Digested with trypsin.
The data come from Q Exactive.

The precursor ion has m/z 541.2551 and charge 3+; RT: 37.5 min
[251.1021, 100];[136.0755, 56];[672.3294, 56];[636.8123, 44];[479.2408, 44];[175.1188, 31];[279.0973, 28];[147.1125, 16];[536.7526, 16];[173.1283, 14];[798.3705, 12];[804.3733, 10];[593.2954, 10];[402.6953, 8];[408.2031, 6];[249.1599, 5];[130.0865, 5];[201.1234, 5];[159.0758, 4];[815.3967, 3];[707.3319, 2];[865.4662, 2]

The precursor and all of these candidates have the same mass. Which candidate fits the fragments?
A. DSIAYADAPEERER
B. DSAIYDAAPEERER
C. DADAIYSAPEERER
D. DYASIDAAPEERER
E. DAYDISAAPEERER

D, DYASIDAAPEERER. The number of matched b and y ions is 4 for A, 5 for B, 3 for C, 9 for D and 5 for E.

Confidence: 99%
Assigned peaks: 136.08 is imm(Y), 159.08 is AS internal, 173.13 is SI-CO internal, 175.12 is y1, 201.12 is SI internal, 251.10 is a2, 279.10 is b2, 408.20 is y6²⁺, 479.24 is y8²⁺, 536.75 is y9²⁺, 593.30 is y10²⁺, 636.81 is y11²⁺, 672.33 is y12²⁺, 798.37 is y6-NH3, 815.40 is y6